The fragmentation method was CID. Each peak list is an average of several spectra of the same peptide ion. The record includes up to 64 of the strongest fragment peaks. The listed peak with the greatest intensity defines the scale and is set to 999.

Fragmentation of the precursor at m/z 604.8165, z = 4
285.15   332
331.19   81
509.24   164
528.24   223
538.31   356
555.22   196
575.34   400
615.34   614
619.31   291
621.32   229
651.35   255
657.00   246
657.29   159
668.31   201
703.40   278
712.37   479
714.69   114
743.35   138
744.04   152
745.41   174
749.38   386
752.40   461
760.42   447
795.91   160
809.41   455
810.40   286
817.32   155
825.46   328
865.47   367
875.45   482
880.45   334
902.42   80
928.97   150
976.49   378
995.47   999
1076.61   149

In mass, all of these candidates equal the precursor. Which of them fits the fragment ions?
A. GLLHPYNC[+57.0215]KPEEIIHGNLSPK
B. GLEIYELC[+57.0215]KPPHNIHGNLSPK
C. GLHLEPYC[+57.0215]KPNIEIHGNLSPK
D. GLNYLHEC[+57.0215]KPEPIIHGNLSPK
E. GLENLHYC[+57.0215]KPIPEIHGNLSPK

Option: D; peptide: GLNYLHEC[+57.0215]KPEPIIHGNLSPK. Totals of matched b and y ions: 5 for A, 5 for B, 6 for C, 10 for D and 6 for E.

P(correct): 0.99
Matched peaks: [(285.15, "b3"), (331.19, "y3"), (528.24, "int. NYLH"), (538.31, "y10^2"), (555.22, "int. HEC[+57.0215]K"), (615.34, "y6"), (619.31, "y16^3"), (651.35, "y12^2"), (657.00, "y17^3"), (749.38, "y19^3"), (752.40, "y7"), (865.47, "y8"), (976.49, "y17-NH3^2")]